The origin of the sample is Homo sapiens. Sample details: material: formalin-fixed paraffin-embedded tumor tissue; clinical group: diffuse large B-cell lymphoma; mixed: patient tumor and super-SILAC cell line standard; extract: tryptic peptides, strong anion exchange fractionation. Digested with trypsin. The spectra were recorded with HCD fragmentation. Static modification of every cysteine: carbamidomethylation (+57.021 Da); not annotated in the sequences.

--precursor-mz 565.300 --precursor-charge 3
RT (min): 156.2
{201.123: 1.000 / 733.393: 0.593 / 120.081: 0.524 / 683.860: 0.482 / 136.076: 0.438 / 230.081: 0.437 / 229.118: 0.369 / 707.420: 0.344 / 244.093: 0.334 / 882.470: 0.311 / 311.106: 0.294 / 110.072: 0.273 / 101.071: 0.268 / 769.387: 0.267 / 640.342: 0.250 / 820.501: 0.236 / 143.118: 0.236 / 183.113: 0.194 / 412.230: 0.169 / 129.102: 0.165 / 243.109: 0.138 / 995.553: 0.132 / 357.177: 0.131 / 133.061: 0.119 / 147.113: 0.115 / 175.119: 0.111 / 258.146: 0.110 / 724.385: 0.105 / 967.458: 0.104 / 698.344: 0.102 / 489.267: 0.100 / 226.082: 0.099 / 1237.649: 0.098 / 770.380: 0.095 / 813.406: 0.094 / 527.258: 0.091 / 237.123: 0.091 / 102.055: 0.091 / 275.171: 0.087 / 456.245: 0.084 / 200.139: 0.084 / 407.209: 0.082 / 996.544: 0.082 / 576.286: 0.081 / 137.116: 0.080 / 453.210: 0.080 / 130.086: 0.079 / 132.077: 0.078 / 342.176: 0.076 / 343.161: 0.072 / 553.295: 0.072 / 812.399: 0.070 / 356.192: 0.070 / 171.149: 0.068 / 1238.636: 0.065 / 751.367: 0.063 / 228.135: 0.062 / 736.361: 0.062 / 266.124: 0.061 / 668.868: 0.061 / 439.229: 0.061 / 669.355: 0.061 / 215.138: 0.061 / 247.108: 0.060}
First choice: IDQVN[+0.9840]QLLELDHQK (0.55); IDQVNQ[+0.9840]LLELDHQK (0.25); IDQVNQLLELDHQK selected as M+1 (0.20)
Observed mass: 1692.878 Da
Ion assignments (best match):
* 147.113 = y_1 +K
* 275.171 = y_2 +Q
* 412.230 = y_3 +H
* 527.258 = y_4 +D
* 640.342 = y_5 +L
* 769.387 = y_6 +E
* 882.470 = y_7 +L
* 995.553 = y_8 +L
* 1238.636 = y_10 +N[+0.9840]Q
* 669.355 = y_11 2+ +V
* 733.393 = y_12 2+ +Q
* 229.118 = b_2 +ID
* 357.177 = b_3 +Q
* 456.245 = b_4 +V
* 129.102 = y_1-H2O
* 130.086 = y_1-NH3
* 258.146 = y_2-NH3
* 751.367 = y_6-H2O
* 724.385 = y_12-H2O 2+
* 201.123 = a_2
* 200.139 = int QV-CO
* 228.135 = int QV
* 244.093 = int DQ
* 266.124 = int HQ
* 343.161 = int DQV
* 101.071 = imm. Q
* 102.055 = imm. E
* 110.072 = imm. H